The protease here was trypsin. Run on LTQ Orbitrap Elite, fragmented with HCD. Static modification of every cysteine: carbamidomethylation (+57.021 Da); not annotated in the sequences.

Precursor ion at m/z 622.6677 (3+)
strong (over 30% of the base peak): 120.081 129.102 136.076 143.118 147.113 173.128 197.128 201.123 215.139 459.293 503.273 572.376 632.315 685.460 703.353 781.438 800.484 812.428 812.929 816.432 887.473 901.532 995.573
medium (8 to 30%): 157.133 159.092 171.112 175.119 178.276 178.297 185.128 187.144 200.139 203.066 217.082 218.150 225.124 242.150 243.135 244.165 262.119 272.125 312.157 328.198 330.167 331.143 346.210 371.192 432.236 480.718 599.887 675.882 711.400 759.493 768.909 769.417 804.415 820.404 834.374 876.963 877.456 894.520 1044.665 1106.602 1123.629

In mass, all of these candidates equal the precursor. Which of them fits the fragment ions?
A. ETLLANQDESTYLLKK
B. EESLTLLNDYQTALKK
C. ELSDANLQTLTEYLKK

Candidate C, ELSDANLQTLTEYLKK. The matched b and y ions number 1 for A, 1 for B and 11 for C.

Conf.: 0.99
Peak labels:
y1+ 147.113
y6+ 781.438
y7+ 894.520
y8+ 995.573
y9+ 1123.629
y11++ 675.882
y12++ 711.400
y13++ 768.909
y14++ 812.428
b2+ 243.135
b3+ 330.167
y1-H2O+ 129.102
y9-NH3+ 1106.602
b2-H2O+ 225.124
b3-H2O+ 312.157
a2+ 215.139
Y immonium 136.076
y13++ M+1 769.417
y14++ M+1 812.929
Likely also present: FNSESLSSLTDILIQAK (3+, m/z 622.67): y2+ 218.150, b2+ 262.119, y4+ 459.293, y5+ 572.376, y6+ 685.460, y7+ 800.484, y8+ 901.532